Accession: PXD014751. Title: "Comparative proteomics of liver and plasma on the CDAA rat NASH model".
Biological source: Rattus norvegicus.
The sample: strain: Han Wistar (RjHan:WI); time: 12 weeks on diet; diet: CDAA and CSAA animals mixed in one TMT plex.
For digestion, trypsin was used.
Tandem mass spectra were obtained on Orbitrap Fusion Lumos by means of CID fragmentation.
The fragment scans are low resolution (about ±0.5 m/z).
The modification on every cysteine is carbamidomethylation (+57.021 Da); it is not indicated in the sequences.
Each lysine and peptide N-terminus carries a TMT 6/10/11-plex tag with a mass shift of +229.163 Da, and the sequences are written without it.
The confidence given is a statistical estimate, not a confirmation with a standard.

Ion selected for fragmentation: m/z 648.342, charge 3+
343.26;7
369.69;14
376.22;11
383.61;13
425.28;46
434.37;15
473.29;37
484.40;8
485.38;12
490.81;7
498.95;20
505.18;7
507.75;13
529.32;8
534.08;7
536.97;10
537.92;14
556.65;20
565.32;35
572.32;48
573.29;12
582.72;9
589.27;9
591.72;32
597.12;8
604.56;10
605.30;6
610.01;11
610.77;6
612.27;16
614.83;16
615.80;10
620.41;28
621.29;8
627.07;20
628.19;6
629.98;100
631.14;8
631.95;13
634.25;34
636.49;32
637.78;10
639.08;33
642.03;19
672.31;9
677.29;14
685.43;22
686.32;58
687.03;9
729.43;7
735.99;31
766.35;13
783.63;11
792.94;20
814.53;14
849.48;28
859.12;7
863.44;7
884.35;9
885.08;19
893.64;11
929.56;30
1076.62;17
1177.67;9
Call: HN(deam)GNITFDEIVNIAR
P(correct): 85%
Alternative assignments: HNGN(deam)ITFDEIVNIAR (15%)
Monoisotopic mass: 1942.0111 Da
Share of listed intensity explained: 49%
Bonds covered: 9 of 14
Fragment matches (top candidate): 629.98 = b9^2, 686.32 = b10^2, 572.32 = y5, 473.29 = y4, 565.32 = b8^2, 735.99 = b11^2, 929.56 = y8, 849.48 = b13^2 or b6-H2O, 685.43 = y6, 792.94 = b12^2, 498.95 = b7-H2O^2, 885.08 = b14^2, 1076.62 = y9, 434.37 = b6^2, 677.29 = b10-H2O^2, 814.53 = y7, 507.75 = b7^2, 766.35 = b5, 573.29 = y5 13C, 589.27 = y10^2, 1177.67 = y10, 343.26 = y6^2